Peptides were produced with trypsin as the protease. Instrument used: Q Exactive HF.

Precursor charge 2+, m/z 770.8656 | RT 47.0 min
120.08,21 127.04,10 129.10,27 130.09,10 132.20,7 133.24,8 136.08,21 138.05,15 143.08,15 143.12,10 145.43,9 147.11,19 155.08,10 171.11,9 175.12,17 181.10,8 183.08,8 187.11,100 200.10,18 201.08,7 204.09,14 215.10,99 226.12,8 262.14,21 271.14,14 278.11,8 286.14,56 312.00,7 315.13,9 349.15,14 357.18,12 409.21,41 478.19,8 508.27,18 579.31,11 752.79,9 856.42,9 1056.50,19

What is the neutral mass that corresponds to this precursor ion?
By the relation M = (m/z − 1.00728) × 2, M is 1539.717 Da.

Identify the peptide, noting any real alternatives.
1. DVAAQAENYAVFDK	99%

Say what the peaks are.
147.11 y1, 262.14 y2, 409.21 y3, 508.27 y4, 579.31 y5, 856.42 y7, 1056.50 y9, 215.10 b2, 286.14 b3, 357.18 b4, 129.10 y1-H2O, 130.09 y1-NH3, 187.11 a2, 143.08 internal-AA, 143.12 internal-VA-CO, 171.11 internal-VA, 183.08 internal-AE-H2O, 200.10 internal-AQ, 201.08 internal-AE, 271.14 internal-AAQ, 278.11 internal-NY, 315.13 internal-AEN, 349.15 internal-NYA, 478.19 internal-AENY, 120.08 imm F, 136.08 imm Y